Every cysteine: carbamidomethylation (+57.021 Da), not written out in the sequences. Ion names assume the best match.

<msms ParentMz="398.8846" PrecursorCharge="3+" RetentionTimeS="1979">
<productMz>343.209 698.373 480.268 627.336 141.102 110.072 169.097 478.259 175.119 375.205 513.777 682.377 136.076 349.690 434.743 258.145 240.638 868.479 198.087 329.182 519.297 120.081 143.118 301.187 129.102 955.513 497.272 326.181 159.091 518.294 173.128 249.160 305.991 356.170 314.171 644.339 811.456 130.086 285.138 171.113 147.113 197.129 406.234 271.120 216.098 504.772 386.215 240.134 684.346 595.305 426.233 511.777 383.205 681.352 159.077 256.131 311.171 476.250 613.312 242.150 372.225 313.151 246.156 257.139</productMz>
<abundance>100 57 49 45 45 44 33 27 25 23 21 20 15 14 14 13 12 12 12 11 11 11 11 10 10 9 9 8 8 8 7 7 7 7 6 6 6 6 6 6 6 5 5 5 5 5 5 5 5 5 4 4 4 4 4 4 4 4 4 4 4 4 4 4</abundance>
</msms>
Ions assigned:
175.12	y1
246.16	y2
343.21	y3
480.27	y4
240.64	y4++
627.34	y5
314.17	y5++
698.37	y6
349.69	y6++
811.46	y7
406.23	y7++
868.48	y8
434.74	y8++
955.51	y9
478.26	y9++
513.78	y10++
375.21	y11+++
169.10	b2
240.13	b3
497.27	b6
326.18	y3-NH3
681.35	y6-NH3
426.23	y8-NH3++
504.77	y10-H2O++
141.10	a2
143.12	internal GL-CO
159.08	internal AS
171.11	internal GL
198.09	internal ASG-H2O
216.10	internal ASG
242.15	internal GLA
256.13	internal PAS
258.15	internal SGL
313.15	internal PASG
329.18	internal ASGL
356.17	internal AFH
110.07	immonium H
120.08	immonium F
Candidate: APASGLAFHPAR [high, 99%]
Modifications: none | Calculated monoisotopic mass: 1193.6305 Da | Cleavages seen: 11 of 11 | Protein match: WD repeat-containing protein 55 (WDR55, Q9H6Y2) | Position in protein: 39-50

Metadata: Sampled organism(s): Homo sapiens. MS2 fragmentation method: HCD.